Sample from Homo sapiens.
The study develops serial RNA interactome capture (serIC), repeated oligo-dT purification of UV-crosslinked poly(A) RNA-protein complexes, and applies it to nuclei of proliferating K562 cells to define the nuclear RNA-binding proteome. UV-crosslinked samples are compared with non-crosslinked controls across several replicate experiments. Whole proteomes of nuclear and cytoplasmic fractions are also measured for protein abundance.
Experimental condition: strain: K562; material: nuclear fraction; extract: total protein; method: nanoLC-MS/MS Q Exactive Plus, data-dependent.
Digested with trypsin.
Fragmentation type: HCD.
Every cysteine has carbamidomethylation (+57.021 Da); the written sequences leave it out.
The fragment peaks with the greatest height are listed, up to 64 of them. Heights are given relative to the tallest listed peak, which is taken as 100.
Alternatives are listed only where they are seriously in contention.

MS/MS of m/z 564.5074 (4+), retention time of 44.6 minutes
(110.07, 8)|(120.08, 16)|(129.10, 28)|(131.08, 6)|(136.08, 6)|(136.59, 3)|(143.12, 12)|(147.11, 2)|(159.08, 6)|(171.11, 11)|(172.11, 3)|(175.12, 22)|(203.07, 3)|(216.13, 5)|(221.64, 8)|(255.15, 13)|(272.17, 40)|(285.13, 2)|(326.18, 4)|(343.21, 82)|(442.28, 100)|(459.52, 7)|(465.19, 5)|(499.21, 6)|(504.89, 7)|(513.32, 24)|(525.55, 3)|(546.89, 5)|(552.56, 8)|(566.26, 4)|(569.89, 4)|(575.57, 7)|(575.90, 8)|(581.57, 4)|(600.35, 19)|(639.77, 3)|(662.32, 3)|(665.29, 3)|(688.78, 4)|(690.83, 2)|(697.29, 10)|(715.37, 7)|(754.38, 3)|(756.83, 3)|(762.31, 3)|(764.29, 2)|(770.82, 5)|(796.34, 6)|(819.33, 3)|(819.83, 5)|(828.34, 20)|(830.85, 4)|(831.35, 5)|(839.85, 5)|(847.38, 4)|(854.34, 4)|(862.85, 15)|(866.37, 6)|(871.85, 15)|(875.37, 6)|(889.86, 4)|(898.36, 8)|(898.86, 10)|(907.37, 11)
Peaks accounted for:
- 175.12: y1 +R
- 272.17: y2 +P
- 136.59: y2 2+
- 343.21: y3 +A
- 172.11: y3 2+
- 442.28: y4 +V
- 221.64: y4 2+
- 513.32: y5 +A
- 600.35: y6 +S
- 715.37: y7 +D
- 216.13: b2 +KS
- 847.38: b8
- 566.26: b10 2+ +FH
- 639.77: b11 2+ +M(ox)
- 697.29: b12 2+ +D
- 465.19: b12 3+
- 770.82: b13 2+ +F
- 828.34: b14 2+ +D
- 552.56: b14 3+
- 871.85: b15 2+ +S
- 581.57: b15 3+
- 907.37: b16 2+ +A
- 255.15: y2-NH3
- 326.18: y3-NH3
- 688.78: b12-NH3 2+
- 762.31: b13-NH3 2+
- 819.33: b14-H2O 2+
- 819.83: b14-NH3 2+
- 862.85: b15-H2O 2+
- 898.36: b16-H2O 2+
- 898.86: b16-NH3 2+
- 131.08: int SA-CO
- 143.12: int AV-CO
- 159.08: int SA
- 171.11: int AV
- 203.07: int SD
- 285.13: int FH
- 110.07: Imm-H
- 120.08: Imm-F
Peptide call: KSKGESDDFHM(ox)DFDSAVAPR
Est. probability: 0.99
Mods: oxidation on M11; Molecular formula: C95H143N27O35S; Monoisotopic mass: 2253.9961 Da; Mass error: +2.0 ppm; Share of listed intensity explained: 79%; Cleavages seen: 12 of 19; Protein: DNA topoisomerase 2-alpha (TOP2A, P11388); Position in protein: 1490-1509